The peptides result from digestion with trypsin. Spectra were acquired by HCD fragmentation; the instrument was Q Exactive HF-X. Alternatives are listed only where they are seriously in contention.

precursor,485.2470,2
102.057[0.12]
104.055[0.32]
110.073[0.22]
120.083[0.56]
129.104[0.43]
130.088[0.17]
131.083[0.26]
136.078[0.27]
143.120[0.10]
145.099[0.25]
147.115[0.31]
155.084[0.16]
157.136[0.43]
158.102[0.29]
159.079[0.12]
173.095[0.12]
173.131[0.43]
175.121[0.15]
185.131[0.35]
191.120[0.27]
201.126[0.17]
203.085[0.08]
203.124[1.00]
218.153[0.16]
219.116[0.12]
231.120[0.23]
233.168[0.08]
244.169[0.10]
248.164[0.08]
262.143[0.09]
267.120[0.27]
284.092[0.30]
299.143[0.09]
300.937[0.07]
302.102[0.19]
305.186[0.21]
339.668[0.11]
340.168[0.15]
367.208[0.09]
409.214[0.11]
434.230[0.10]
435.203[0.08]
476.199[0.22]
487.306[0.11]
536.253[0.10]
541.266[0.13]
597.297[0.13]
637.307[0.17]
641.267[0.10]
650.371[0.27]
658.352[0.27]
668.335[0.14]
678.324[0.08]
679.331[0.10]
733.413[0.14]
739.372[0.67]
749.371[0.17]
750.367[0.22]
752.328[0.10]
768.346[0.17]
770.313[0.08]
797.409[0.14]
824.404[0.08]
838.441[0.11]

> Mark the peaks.
mz,ion
147.115,y1 +K
305.186,y3 +TG
434.230,y4 +E
597.297,y5 +Y
668.335,y6 +A
739.372,y7 +A
838.441,y8 +V
231.120,b2 +MV
129.104,y1-18
130.088,y1-17
203.124,a2
102.057,Imm-E
104.055,Imm-M
136.078,Imm-Y

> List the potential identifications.
MVAAYETGK
How sure: confident, 98%

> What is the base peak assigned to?
That peak, m/z 203.124, is a2: the first 2 residues (MV), charge 1+, minus CO.

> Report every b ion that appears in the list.
b2.

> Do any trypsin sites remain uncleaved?
There are none.

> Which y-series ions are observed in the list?
y1, y3, y4, y5, y6, y7 and y8.